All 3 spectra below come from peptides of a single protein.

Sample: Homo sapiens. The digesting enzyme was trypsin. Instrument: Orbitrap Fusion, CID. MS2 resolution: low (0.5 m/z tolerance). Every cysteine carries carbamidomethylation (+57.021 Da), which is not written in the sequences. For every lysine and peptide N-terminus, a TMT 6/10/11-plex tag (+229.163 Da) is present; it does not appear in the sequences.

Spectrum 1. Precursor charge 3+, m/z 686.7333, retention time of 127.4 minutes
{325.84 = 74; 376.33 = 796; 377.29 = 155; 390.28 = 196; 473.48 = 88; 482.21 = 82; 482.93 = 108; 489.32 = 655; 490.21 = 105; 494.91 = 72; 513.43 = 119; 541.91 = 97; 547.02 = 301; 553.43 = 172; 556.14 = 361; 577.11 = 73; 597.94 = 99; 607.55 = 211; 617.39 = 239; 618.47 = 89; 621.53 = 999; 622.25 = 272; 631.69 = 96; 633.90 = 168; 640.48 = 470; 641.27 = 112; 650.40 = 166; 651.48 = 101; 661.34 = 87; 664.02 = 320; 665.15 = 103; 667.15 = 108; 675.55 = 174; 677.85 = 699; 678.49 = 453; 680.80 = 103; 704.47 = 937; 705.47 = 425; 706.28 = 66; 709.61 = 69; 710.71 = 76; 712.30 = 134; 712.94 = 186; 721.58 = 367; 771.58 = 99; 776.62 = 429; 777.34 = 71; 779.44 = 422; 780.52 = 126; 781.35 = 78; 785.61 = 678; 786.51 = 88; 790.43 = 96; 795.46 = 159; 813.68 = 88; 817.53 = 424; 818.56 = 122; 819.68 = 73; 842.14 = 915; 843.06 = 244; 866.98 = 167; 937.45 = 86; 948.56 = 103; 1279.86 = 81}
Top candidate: IAVHEPSFMISQLK, probability 99%
Fragment assignments: b9++ at 621.53 | y4+ at 704.47 | b13++ at 842.14 | y1+ at 376.33 | b10++ at 677.85 | b12++ at 785.61 | y2+ at 489.32 | y9++ at 640.48 | b12-H2O++ at 776.62 | y4+ isotope at 705.47 | y5+ at 817.53 | b5+ at 779.44 | b11++ at 721.58 | b8++ at 556.14 | b8-H2O++ at 547.02 | y3+ at 617.39 | b5++ at 390.28 | b4+ at 650.40 | y1+ isotope at 377.29 | b5+ isotope at 780.52 | y5+ isotope at 818.56 | b3+ at 513.43 | y2+ isotope at 490.21 | y6+ at 948.56 | precursor-H2O+++ at 680.80 | y3+ isotope at 618.47 | b7-H2O++ at 473.48 | b7++ at 482.21 | y9+ at 1279.86 | b4++ at 325.84

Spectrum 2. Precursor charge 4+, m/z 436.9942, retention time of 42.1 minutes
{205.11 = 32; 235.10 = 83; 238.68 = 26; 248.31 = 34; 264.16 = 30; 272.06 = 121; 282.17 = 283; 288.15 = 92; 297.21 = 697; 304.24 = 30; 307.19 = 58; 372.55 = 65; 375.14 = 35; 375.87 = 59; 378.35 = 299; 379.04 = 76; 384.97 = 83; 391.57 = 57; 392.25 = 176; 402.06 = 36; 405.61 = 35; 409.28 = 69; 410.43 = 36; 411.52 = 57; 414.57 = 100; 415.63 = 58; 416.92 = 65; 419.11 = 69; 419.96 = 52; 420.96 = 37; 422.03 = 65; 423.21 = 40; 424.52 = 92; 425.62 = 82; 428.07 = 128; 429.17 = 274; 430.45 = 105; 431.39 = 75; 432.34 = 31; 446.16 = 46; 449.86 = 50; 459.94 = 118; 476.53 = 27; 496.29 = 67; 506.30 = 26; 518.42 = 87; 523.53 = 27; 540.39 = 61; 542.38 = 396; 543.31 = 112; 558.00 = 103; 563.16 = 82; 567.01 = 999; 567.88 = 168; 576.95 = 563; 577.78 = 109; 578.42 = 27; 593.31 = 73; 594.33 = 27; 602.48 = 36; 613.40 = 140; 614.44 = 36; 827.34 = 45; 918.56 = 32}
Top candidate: AQLAPHAPHPSHPR, probability 99%
Fragment assignments: y10++ at 567.01 | y5++ at 297.21 | b9++ at 576.95 | b3+ at 542.38 | y10+++ at 378.35 | b2+ at 429.17 | y3-NH3+ at 392.25 | b4+ at 613.40 | y2+ at 272.06 | b7++ at 459.94 | b3+ isotope at 543.31 | y10-H2O++ at 558.00 | y7++ at 414.57 | b6++ at 424.52 | y9++ at 518.42 | b9+++ at 384.97 | y5+ at 593.31 | y3+ at 409.28 | y4+ at 496.29 | y8++ at 449.86 | y7+ at 827.34 | y11++ at 602.48 | b4+ isotope at 614.44 | b7+ at 918.56 | y5+ isotope at 594.33

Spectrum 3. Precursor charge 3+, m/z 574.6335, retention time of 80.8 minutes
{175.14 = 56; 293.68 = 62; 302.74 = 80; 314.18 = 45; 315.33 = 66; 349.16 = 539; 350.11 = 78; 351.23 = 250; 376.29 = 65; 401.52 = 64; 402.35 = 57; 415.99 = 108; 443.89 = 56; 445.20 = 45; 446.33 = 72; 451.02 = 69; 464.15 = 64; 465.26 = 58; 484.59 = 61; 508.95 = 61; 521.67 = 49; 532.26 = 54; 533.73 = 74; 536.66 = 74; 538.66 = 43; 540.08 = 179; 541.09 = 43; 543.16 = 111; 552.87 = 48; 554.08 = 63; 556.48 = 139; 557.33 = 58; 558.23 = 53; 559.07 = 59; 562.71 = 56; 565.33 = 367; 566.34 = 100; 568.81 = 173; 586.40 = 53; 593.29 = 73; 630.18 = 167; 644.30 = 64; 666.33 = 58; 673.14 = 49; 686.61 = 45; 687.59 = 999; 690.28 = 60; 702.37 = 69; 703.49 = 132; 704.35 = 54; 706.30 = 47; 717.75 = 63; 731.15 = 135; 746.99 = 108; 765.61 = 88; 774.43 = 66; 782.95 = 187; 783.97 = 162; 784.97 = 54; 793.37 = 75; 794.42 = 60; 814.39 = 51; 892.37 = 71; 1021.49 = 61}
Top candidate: ISRDEVSLEDSSR, probability 99%
Fragment assignments: b10++ at 687.59 | y3+ at 349.16 | b8++ at 565.33 | b4++ at 351.23 | b9++ at 630.18 | b8-H2O++ at 556.48 | b11++ at 731.15 | b5++ at 415.99 | b12-H2O++ at 765.61 | y3+ isotope at 350.11 | y7+ at 793.37 | y5+ at 593.29 | y8+ at 892.37 | b12++ at 774.43 | a1+ at 315.33 | y4+ at 464.15 | y9+ at 1021.49 | b7++ at 508.95 | y12++ at 690.28 | b3+ at 586.40 | y6+ at 706.30

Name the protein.
Stromal interaction molecule 2 (STIM2, Q9P246).

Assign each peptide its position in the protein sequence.
IAVHEPSFMISQLK (171-184), AQLAPHAPHPSHPR (529-542), ISRDEVSLEDSSR (625-637).

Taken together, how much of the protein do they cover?
5% coverage, from 41 of 746 residues.